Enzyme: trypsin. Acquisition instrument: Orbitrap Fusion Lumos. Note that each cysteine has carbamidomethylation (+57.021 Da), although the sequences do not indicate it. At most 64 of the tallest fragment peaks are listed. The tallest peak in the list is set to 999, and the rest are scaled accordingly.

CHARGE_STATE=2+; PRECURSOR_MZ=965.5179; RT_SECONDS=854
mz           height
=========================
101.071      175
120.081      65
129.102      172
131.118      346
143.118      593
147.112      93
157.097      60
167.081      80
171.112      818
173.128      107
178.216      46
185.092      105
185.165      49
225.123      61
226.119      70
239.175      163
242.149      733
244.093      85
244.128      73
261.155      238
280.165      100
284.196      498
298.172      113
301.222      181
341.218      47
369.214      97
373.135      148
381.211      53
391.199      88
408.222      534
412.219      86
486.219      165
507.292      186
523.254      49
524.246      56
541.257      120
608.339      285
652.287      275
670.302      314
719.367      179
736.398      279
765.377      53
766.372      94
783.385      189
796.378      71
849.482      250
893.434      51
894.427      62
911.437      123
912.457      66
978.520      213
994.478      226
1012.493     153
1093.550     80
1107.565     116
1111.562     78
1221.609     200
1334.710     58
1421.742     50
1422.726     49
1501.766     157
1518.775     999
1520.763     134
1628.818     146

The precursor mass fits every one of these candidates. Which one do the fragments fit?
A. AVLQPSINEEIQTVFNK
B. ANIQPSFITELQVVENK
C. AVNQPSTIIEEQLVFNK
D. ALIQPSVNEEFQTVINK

A, i.e. AVLQPSINEEIQTVFNK.

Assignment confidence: 99%
Peak labels: 147.112: y1, 261.155: y2, 408.222: y3, 507.292: y4, 608.339: y5, 736.398: y6, 849.482: y7, 978.520: y8, 1107.565: y9, 1221.609: y10, 1518.775: y13, 171.112: b2, 284.196: b3, 129.102: y1-H2O, 244.128: y2-NH3, 391.199: y3-NH3, 719.367: y6-NH3, 1628.818: y14-H2O, 143.118: a2, 157.097: internal PS-CO, 167.081: internal PS-H2O, 185.092: internal PS, 226.119: internal QP, 242.149: internal LQ, 244.093: internal NE, 341.218: internal VLQ, 373.135: internal NEE, 412.219: internal PSIN, 486.219: internal INEE, 541.257: internal PSINE, 670.302: internal PSINEE, 101.071: imm(Q), 120.081: imm(F)